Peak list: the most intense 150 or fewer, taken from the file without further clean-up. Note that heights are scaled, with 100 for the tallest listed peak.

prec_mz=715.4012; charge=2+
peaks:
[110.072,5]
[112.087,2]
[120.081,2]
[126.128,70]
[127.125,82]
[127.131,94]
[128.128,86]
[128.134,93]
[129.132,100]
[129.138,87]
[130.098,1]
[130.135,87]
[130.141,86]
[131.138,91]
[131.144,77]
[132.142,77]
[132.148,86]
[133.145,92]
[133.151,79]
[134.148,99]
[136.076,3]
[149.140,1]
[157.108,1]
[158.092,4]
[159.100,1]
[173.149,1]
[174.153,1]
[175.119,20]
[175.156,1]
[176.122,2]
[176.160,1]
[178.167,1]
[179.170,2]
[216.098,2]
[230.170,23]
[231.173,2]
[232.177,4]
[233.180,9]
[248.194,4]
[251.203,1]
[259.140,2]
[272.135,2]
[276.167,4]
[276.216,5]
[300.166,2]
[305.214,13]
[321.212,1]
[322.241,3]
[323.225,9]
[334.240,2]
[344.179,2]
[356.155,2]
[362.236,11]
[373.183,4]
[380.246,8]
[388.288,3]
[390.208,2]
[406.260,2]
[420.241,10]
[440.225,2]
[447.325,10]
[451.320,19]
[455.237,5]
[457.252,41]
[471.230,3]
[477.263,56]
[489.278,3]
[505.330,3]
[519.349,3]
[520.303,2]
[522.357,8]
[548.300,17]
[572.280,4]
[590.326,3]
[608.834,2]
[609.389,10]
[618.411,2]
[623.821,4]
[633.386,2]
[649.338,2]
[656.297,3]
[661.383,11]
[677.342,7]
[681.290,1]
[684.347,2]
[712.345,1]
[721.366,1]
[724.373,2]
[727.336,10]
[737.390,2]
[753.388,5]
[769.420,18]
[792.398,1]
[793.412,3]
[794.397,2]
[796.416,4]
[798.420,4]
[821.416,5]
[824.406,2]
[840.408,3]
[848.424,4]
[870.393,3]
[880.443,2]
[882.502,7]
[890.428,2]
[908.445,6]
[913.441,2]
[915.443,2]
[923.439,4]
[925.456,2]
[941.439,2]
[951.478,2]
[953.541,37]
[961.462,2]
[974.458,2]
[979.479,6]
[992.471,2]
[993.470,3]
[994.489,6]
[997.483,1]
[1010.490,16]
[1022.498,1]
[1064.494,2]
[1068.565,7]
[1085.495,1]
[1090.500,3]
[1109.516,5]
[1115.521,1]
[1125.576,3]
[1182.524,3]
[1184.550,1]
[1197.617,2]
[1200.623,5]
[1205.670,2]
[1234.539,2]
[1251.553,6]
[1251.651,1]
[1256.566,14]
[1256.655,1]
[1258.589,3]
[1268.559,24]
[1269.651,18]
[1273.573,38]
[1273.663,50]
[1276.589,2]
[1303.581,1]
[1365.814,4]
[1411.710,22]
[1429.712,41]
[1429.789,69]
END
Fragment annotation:
- 451.32: y1
- 522.36: y2
- 609.39: y3
- 769.42: y4
- 882.50: y5
- 953.54: y6
- 1068.57: y7
- 362.24: b1
- 477.26: b2
- 548.30: b3
- 661.38: b4
- 821.42: b5
- 908.45: b6
- 979.48: b7
- 505.33: y2-NH3
- 890.43: b6-H2O
- 334.24: a1
- 520.30: a3
- 633.39: a4
- 793.41: a5
- 880.44: a6
- 951.48: a7
- 1429.79: p
- 305.21: cleaved tag
- 126.13: tag reporter
- 127.13: tag reporter
- 127.13: tag reporter
- 128.13: tag reporter
- 128.13: tag reporter
- 129.13: tag reporter
- 129.14: tag reporter
- 130.14: tag reporter
- 130.14: tag reporter
- 131.14: tag reporter
- 131.14: tag reporter
- 132.14: tag reporter
- 132.15: tag reporter
- 133.15: tag reporter
- 133.15: tag reporter
- 134.15: tag reporter
Interpretation: [TMTpro]-GN[Deamidated]AIC[Carbamidomethyl]SAK[TMTpro]
How sure: secure
Close rivals: none found
PTMs: a TMTpro tag on the N-terminus, deamidation on N2, carbamidomethylation on C5 and a TMTpro tag on K8 | Molecular formula: C48[13C]14H106N12[15N]4O19S | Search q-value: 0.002 | Stretches of unproven order: none

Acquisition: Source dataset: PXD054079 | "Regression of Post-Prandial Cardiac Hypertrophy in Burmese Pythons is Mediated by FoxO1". Taxon: Python bivittatus. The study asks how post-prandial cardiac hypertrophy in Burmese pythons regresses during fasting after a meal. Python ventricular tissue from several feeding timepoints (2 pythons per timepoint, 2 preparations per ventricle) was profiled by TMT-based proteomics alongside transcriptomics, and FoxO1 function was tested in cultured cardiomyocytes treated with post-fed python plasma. Experimental condition: material: heart ventricle tissue; mixed: pooled feeding timepoints (TMT multiplex). Proteins were subjected to digestion with trypsin. MS/MS acquired on Q Exactive HF-X. The software merged each recognised isotope cluster into one peak at charge 1.